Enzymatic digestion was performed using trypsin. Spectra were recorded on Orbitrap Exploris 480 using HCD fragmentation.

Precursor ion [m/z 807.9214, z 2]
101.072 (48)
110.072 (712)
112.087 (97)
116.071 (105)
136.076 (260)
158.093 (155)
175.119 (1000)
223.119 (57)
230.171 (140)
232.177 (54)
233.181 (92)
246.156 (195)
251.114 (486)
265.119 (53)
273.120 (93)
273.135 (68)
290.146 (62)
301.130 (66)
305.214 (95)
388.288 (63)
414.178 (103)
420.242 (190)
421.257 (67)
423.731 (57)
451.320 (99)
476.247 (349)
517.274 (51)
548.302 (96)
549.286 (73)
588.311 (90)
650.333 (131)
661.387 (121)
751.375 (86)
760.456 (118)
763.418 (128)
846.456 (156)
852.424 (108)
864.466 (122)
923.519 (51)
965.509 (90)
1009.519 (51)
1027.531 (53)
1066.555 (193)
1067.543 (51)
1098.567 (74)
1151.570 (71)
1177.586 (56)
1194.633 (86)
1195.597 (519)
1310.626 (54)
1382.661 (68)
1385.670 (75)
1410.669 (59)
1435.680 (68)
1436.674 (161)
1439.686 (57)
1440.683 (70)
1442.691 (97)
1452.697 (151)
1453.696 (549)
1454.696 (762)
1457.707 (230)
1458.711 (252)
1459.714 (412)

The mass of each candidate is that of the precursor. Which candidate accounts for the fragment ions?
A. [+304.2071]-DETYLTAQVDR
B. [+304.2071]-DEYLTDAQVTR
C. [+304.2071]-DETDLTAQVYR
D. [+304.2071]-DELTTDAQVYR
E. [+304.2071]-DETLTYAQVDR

E, [+304.2071]-DETLTYAQVDR. Ion matches (b and y): 12 for A, 5 for B, 7 for C, 9 for D and 16 for E.

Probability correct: 0.99
Interpreted peaks: [(175.119, "y1"), (1195.597, "y10"), (136.076, "imm(Y)"), (1066.555, "y9"), (420.242, "b1"), (846.456, "b5-H2O"), (158.093, "y1-NH3"), (650.333, "b3"), (763.418, "b4"), (864.466, "b5"), (852.424, "y7"), (112.087, "imm(R-NH3)"), (305.214, "tag ion"), (273.120, "y2-NH3"), (588.311, "y5"), (965.509, "y8"), (751.375, "y6"), (1098.567, "b7"), (549.286, "b2"), (290.146, "y2"), (1177.586, "y10-H2O"), (1027.531, "b6"), (517.274, "y4"), (1009.519, "b6-H2O"), (101.072, "imm(Q)")]
Likely also present: [+304.2071]-GGELVYTDTEAR [z=2] - y2 246.156, y4 476.247, b3 548.302, b4 661.387, b5 760.456, b6 923.519, y9 1067.543